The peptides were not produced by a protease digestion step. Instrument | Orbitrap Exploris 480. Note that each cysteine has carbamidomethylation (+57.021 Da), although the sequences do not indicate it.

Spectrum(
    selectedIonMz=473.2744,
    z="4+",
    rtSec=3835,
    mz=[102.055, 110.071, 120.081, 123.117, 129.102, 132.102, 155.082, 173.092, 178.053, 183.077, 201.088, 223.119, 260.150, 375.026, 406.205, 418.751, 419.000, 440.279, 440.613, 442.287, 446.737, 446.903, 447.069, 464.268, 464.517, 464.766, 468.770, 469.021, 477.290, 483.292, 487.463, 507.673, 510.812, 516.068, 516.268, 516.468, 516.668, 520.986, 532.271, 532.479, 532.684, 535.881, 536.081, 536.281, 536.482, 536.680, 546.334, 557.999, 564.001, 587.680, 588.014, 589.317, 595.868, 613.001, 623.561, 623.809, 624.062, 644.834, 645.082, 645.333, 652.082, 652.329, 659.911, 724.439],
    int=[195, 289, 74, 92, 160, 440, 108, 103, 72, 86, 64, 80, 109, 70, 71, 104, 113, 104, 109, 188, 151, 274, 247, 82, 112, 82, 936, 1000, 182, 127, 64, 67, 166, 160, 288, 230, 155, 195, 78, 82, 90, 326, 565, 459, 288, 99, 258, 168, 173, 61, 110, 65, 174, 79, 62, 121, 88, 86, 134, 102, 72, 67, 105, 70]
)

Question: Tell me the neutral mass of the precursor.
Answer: 1889.068 Da, calculated as (m/z − 1.00728) × 4.

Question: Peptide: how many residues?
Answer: Residues: 16.

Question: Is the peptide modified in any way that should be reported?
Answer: Yes, the peptide carries amidation on the C-terminus.

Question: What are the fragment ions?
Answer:
y7²⁺	442.287
y8²⁺ +H	510.812
y9²⁺ +A	546.334
y10²⁺ +V	595.868
y11²⁺ +K	659.911
y11³⁺	440.279
y12²⁺ +E	724.439
y12³⁺	483.292
y13³⁺ +L	520.986
y14³⁺ +E	564.001
y15³⁺ +A	587.680
b2 +EA	201.088
b2-H2O	183.077
a1	102.055
a2	173.092
precursor-H2O⁴⁺	468.770
precursor-NH3⁴⁺	469.021
imm. H	110.071
y11³⁺ M+1	440.613
y15³⁺ M+1	588.014

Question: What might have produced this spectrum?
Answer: EAELEKVAHQLQALRR-[-0.9840]
Assignment confidence: 99%

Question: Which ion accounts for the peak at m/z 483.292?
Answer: The peak at m/z 483.292 is the ion y12³⁺, which here means the last 12 residues (EKVAHQLQALRR), charge 3+.